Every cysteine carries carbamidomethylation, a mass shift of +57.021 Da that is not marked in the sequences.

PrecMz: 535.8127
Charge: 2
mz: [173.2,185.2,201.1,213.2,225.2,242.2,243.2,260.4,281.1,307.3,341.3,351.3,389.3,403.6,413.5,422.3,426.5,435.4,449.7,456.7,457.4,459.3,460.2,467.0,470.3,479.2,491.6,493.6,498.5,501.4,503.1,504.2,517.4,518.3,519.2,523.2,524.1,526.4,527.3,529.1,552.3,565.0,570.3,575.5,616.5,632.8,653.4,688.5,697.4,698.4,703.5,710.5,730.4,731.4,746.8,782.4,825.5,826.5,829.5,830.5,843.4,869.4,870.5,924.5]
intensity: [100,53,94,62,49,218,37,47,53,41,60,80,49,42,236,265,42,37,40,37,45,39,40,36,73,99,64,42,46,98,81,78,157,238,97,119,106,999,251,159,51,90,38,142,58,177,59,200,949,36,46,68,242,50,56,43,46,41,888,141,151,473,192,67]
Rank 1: IQVNDQIIK
How sure: very high
PTMs: none; Elemental formula: C47H83N13O15; Backbone bonds with an ion: 7 of 8; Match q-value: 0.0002; Observed mass: 1069.611 Da; Residues the ladder does not order: Q6-I7
Annotation: 225.2 (b2-NH3+), 242.2 (b2+), 260.4 (y2+), 341.3 (b3+), 479.2 (y8++), 501.4 (y4+), 526.4 (p-H2O++), 552.3 (b5-H2O+), 570.3 (b5+), 616.5 (y5+), 730.4 (y6+), 731.4 (y6+ iso1), 829.5 (y7+), 830.5 (y7+ iso1), 924.5 (b8+)

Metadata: Organism of origin: Magallana gigas. Sample details: material: gill mitochondria; extract: phosphoprotein-enriched mitochondrial proteins. The digestion used trypsin. Fragment masses are of low resolution, good to about 0.5 m/z.